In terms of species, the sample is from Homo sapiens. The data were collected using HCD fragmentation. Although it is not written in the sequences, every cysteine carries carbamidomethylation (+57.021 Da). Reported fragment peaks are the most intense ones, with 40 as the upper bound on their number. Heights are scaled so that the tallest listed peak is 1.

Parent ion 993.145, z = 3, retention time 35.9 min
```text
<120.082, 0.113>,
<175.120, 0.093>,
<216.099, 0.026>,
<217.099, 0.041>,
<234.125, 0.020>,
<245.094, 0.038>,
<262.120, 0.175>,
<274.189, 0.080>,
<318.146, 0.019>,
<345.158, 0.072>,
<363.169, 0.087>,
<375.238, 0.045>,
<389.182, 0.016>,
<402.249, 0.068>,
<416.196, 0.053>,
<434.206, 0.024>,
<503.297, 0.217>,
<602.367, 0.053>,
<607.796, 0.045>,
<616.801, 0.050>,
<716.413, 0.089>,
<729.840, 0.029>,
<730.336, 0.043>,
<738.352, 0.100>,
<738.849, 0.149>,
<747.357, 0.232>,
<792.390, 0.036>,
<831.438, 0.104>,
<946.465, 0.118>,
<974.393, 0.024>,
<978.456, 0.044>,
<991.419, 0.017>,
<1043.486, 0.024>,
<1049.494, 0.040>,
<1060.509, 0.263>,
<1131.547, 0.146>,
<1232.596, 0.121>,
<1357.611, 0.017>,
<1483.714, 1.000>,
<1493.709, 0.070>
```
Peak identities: {"y1": 175.120, "y2": 274.189, "y3": 402.249, "y4": 503.297, "y5": 602.367, "y6": 716.413, "y7": 831.438, "y8": 946.465, "y9": 1060.509, "y10": 1131.547, "y11": 1232.596, "y11++": 616.801, "y13": 1493.709, "y13++": 747.357, "y9-NH3": 1043.486, "y11-H2O++": 607.796, "y13-H2O++": 738.352, "y13-NH3++": 738.849, "int NT": 216.099, "int FN-CO": 234.125, "int FN": 262.120, "int FNT-H2O": 345.158, "int FNT": 363.169, "int FNTA": 434.206, "imm. F": 120.082}
First choice: [Acetyl]-EHSIQYSGEVRRFNTANDDNVTQVR
Probability: 90%
Mods: acetylation on the N-terminus; Calculated mass: 2976.4074 Da; Share of listed intensity explained: 63%; Bonds covered: 12 of 24; Source protein: Catalase (CAT, P04040)